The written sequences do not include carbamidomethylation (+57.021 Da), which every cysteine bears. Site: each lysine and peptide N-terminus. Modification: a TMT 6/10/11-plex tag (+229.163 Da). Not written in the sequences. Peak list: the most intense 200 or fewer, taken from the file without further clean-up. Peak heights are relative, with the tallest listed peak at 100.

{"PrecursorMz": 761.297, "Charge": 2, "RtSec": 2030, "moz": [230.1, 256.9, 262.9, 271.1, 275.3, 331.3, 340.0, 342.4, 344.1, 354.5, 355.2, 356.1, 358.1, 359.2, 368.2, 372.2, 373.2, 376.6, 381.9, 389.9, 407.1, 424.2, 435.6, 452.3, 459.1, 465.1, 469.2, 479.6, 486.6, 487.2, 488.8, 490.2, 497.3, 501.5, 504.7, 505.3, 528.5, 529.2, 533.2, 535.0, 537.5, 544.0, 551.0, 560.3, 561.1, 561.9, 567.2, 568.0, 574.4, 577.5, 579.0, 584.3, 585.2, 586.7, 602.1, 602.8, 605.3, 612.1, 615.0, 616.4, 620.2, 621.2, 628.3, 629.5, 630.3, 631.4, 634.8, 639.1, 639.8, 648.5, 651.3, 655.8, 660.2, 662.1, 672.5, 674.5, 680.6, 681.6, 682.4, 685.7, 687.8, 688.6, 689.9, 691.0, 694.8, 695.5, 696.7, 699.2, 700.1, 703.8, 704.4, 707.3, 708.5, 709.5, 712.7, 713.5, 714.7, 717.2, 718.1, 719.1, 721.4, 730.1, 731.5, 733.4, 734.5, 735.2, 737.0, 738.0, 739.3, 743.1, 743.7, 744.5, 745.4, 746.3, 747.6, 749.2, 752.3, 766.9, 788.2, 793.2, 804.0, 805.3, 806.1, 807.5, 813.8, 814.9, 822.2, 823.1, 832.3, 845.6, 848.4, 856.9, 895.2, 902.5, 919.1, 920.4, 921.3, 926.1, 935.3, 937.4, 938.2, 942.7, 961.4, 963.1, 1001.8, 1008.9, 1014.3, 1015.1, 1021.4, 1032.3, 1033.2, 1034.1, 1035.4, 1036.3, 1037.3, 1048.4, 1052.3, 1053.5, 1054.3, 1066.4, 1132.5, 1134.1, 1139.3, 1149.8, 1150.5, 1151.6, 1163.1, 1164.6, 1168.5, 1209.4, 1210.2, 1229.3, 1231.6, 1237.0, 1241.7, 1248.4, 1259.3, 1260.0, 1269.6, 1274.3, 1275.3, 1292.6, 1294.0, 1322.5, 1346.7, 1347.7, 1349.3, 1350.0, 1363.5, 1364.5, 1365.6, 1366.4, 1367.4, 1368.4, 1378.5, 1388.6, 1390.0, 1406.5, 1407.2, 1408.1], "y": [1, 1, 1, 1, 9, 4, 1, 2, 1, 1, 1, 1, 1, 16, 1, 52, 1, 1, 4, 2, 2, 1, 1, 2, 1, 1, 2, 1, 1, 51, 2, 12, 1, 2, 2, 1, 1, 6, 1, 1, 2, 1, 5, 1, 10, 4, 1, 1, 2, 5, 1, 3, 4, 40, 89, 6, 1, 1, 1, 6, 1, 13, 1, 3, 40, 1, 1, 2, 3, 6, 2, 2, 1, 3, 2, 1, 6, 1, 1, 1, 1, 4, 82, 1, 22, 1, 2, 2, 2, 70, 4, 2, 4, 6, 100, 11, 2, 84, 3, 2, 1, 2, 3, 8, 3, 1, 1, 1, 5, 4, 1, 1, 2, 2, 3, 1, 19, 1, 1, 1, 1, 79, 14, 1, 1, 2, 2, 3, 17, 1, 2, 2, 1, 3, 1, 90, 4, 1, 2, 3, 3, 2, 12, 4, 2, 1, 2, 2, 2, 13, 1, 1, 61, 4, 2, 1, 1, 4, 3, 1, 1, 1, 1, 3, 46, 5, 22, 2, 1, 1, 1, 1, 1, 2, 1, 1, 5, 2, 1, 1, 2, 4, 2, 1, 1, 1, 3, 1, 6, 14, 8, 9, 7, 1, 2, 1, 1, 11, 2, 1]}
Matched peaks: none made
Peptide call: unidentified
Measured neutral mass: 1520.579 Da

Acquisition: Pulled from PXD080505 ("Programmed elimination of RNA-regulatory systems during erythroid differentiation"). The study's record names Homo sapiens and Mus musculus. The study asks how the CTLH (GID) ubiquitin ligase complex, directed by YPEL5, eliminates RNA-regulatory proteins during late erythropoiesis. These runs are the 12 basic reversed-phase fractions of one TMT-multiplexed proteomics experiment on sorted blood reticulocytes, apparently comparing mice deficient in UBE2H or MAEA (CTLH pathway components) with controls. Sample details: material: sorted blood reticulocytes; method: TMT multiplexed, SPS-MS3 with FAIMS; fraction: BPRP fraction 02. Cleavage enzyme: trypsin. Fragmented using CID. Expect fragment mass errors of up to 0.5 m/z.